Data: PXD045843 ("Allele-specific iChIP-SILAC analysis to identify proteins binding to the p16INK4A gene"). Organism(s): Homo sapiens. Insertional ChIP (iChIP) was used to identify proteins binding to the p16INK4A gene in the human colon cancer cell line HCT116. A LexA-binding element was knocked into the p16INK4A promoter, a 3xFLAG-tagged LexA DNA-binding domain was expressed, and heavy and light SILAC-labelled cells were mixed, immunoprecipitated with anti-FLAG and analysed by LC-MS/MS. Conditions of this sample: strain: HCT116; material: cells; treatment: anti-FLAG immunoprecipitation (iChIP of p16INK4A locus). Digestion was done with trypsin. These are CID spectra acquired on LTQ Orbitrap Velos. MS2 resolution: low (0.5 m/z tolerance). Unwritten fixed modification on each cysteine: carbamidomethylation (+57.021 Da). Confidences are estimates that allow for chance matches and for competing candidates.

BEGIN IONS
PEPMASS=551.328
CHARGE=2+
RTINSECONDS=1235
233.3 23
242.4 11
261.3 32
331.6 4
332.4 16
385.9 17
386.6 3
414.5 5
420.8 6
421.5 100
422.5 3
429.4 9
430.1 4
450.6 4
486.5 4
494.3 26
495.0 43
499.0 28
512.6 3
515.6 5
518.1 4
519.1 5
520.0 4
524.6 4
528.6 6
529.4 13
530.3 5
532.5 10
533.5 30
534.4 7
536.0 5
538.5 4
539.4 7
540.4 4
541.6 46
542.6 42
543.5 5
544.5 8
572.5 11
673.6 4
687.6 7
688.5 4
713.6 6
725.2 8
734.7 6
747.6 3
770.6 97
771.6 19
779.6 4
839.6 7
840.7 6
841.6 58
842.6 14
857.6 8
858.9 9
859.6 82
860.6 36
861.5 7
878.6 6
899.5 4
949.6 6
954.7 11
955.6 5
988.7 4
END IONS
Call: IFAPNHVVAK(+6.02), 99%
Modifications: a heavy SILAC label on K10; Monoisotopic mass: 1100.6438 Da; Backbone bonds with an ion: 8 of 9; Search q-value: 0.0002; Neutral mass: 1100.641 Da
Fragment assignments: 421.5 = y8^2, 770.6 = y7, 841.6 = y8, 495.0 = y9^2, 261.3 = b2, 233.3 = a2, 771.6 = y7+i, 385.9 = y7^2, 332.4 = b3, 842.6 = y8+i, 429.4 = b4, 949.6 = b9, 878.6 = b8, 988.7 = y9, 673.6 = y6, 779.6 = b7, 422.5 = y4